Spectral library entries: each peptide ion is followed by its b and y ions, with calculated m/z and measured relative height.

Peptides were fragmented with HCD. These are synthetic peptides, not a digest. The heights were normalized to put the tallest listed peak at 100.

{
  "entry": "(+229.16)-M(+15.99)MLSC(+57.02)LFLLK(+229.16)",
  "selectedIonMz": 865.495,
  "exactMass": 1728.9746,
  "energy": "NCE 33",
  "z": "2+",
  "x": [376.276,489.360,602.444,749.512,1109.659,508.246,1022.627,862.596,621.330,1222.743,1241.629,1128.545,868.393,1354.714,708.362],
  "I": [100,49,32,27,24,17,17,16,13,12,12,11,10,9,8],
  "assignment": ["y(1)","y(2)","y(3)","y(4)","y(7)","b(2)","y(6)","y(5)","b(3)","y(8)","b(8)","b(7)","b(5)","b(9)","b(4)"]
}

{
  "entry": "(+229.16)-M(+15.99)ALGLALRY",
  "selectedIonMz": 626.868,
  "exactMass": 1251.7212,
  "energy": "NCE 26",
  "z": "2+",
  "x": [536.331,876.530,802.469,618.348,731.432,692.409,377.206,915.553,561.327,805.493,448.243,635.388,182.081,338.182,451.266],
  "I": [100,47,43,36,31,30,25,20,19,19,13,6,5,4,3],
  "assignment": ["b(8)++","y(8)","b(6)","b(4)","b(5)","y(6)","b(1)","b(7)","b(3)","y(7)","b(2)","y(5)","y(1)","y(2)","y(3)"]
}

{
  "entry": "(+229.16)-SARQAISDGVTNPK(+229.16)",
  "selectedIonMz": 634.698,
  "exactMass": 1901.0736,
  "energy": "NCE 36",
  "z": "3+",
  "x": [529.793,473.328,844.509,558.304,688.419,715.383,607.838,658.362,587.371,376.276,237.168,1058.579,1115.601,1214.669,1429.760,272.674,317.202,428.764,372.222,1046.568,336.703,472.280,959.536,1315.717,544.340,787.488,793.447,856.520,294.189,743.436,763.910,943.552,388.239,672.399,1159.652],
  "I": [100,94,34,31,30,30,28,20,19,18,14,14,10,8,8,6,6,6,5,5,4,4,4,4,3,3,3,3,2,2,2,2,1,1,1],
  "assignment": ["b(8)++","y(2)","y(6)","b(9)++","y(4)","b(12)++","b(10)++","b(11)++","y(3)","y(1)","y(2)++","b(8)","b(9)","b(10)","b(12)","b(3)++","b(1)","b(6)++","b(5)++","y(8)","b(4)++","b(7)++","y(7)","b(11)","b(3)","y(5)","y(13)++","b(6)","y(3)++","b(5)","b(13)++","b(7)","b(2)","b(4)","y(9)"]
}

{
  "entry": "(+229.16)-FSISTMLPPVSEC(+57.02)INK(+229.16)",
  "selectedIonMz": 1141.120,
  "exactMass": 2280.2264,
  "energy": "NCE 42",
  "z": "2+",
  "x": [464.271,765.434,377.239,664.387,896.475,577.355,490.319,376.276,1272.682,763.433,979.508,1009.559,603.403,1175.629,892.476,636.845,1078.576,1106.612],
  "I": [100,99,71,69,63,51,46,41,27,23,21,21,19,13,10,7,5,2],
  "assignment": ["b(2)","b(5)","b(1)","b(4)","b(6)","b(3)","y(2)","y(1)","y(9)","y(4)","y(6)","b(7)","y(3)","y(8)","y(5)","y(9)++","y(7)","b(8)"]
}

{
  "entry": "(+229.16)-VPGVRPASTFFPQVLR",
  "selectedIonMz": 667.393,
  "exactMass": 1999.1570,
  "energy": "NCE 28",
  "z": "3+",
  "x": [836.470,329.239,369.745,694.898,175.119,856.988,913.530,807.454,1262.689,612.383,621.364,631.848,759.451,306.695,547.830,582.381,906.520,380.229,483.313,497.306,1094.599,288.203,453.790,787.944,1007.567],
  "I": [100,76,69,34,32,18,16,15,13,12,10,7,6,4,4,4,4,3,3,3,3,2,2,2,2],
  "assignment": ["y(15)++","b(1)","b(5)++","b(11)++","y(1)","b(14)++","b(15)++","b(13)++","y(11)","y(5)","b(10)++","y(11)++","y(6)","y(5)++","b(9)++","b(4)","y(7)","y(6)++","b(3)","b(8)++","y(9)","y(2)","b(7)++","y(14)++","y(8)"]
}

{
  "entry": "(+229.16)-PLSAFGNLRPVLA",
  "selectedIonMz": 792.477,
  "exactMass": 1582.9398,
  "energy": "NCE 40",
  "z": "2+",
  "x": [916.509,598.376,1144.647,527.339,593.351,440.307,745.445,802.466,986.578,1057.615,1029.593,399.260,839.510,203.139,1257.731,555.361,668.445],
  "I": [100,93,90,86,82,79,67,53,47,43,39,38,36,33,28,19,18],
  "assignment": ["b(7)","b(4)","y(11)","b(3)","b(9)++","b(2)","b(5)","b(6)","y(9)","y(10)","b(8)","y(4)","y(8)","y(2)","y(12)","y(5)","y(6)"]
}

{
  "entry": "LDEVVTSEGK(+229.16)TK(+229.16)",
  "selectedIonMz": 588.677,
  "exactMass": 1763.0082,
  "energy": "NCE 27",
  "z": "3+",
  "x": [604.866,654.400,554.342,358.161,446.305,229.118,703.935,457.229,510.826,768.456,825.969,376.276,477.323,556.298,417.794],
  "I": [100,84,29,21,20,18,18,17,13,12,8,5,5,4,1],
  "assignment": ["y(7)++","y(8)++","y(6)++","b(3)","y(4)++","b(2)","y(9)++","b(4)","y(5)++","y(10)++","y(11)++","y(1)","y(2)","b(5)","y(3)++"]
}

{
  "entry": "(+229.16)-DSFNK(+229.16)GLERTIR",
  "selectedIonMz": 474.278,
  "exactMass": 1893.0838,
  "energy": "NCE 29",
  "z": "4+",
  "x": [554.314,517.305,573.998,175.119,273.180,675.377,432.229,502.621,610.856,525.803,345.197,536.303,389.251,422.754,488.295,288.203,401.257,439.272],
  "I": [100,84,62,55,42,36,34,28,28,27,26,25,20,10,10,8,4,3],
  "assignment": ["b(6)++","y(11)+++","b(11)+++","y(1)","y(4)++","b(8)++","b(2)","b(9)+++","b(7)++","b(5)++","b(1)","b(10)+++","y(3)","y(7)++","y(10)+++","y(2)","y(8)+++","y(9)+++"]
}

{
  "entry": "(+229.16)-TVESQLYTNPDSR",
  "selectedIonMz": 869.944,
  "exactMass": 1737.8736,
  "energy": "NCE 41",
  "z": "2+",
  "x": [262.151,331.218,774.419,559.329,175.119,430.286,887.504,646.361,474.231,588.274,1050.567,1180.559,689.321,852.385,965.469,1309.602,1408.670,377.178,1093.527,1151.615],
  "I": [100,29,26,21,18,14,13,12,10,4,4,4,3,3,2,2,2,1,1,1],
  "assignment": ["y(2)","b(1)","b(5)","b(3)","y(1)","b(2)","b(6)","b(4)","y(4)","y(5)","b(7)","y(10)","y(6)","y(7)","y(8)","y(11)","y(12)","y(3)","y(9)","b(8)"]
}

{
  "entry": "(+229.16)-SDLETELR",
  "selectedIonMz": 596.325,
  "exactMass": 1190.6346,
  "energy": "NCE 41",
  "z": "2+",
  "x": [288.203,175.119,432.229,674.356,545.313,760.420,775.404,518.293,904.446,317.202,875.447,417.246],
  "I": [100,88,77,55,36,36,26,25,25,12,6,4],
  "assignment": ["y(2)","y(1)","b(2)","b(4)","b(3)","y(6)","b(5)","y(4)","b(6)","b(1)","y(7)","y(3)"]
}

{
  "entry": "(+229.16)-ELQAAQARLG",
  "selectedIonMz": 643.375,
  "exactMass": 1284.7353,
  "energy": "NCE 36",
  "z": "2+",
  "x": [359.213,549.317,671.393,600.355,742.430,927.537,472.297,686.394,615.357,814.453,870.488,189.123,416.262,605.859,941.525,345.224,544.320],
  "I": [100,96,61,57,50,44,40,31,28,28,24,20,12,12,11,9,9],
  "assignment": ["b(1)","b(8)++","b(4)","b(3)","b(5)","y(9)","b(2)","y(7)","y(6)","y(8)","b(6)","y(2)","y(4)","b(9)++","b(7)","y(3)","y(5)"]
}

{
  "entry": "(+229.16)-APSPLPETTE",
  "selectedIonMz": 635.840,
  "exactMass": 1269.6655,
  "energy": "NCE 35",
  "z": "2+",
  "x": [695.429,301.207,485.292,249.108,576.251,148.060,921.524,350.156,1022.572,582.345,398.260],
  "I": [100,24,20,17,16,11,10,6,3,2,1],
  "assignment": ["b(5)","b(1)","b(3)","y(2)","y(5)","y(1)","b(7)","y(3)","b(8)","b(4)","b(2)"]
}

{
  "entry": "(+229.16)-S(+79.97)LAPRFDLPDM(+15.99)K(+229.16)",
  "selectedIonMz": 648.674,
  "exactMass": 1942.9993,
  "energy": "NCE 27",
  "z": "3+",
  "x": [682.366,548.773,581.290,711.355,605.315,523.311,774.426,848.475,368.199,735.391,397.169,717.884,376.276,417.725,510.253,638.338,491.260],
  "I": [100,88,65,54,31,30,23,22,20,19,18,12,8,8,4,4,3],
  "assignment": ["y(9)++","b(7)++","b(3)","b(10)++","b(8)++","y(2)","y(11)++","y(5)","y(4)++","y(4)","b(1)","y(10)++","y(1)","b(5)++","b(2)","y(3)","b(6)++"]
}

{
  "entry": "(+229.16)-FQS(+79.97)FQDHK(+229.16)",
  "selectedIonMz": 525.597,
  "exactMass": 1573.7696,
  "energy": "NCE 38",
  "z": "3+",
  "x": [376.276,513.335,257.171,505.297,377.239,628.362,314.684,756.420,452.248,378.714],
  "I": [100,55,43,30,22,21,11,5,4,2],
  "assignment": ["y(1)","y(2)","y(2)++","b(2)","b(1)","y(3)","y(3)++","y(4)","y(5)++","y(4)++"]
}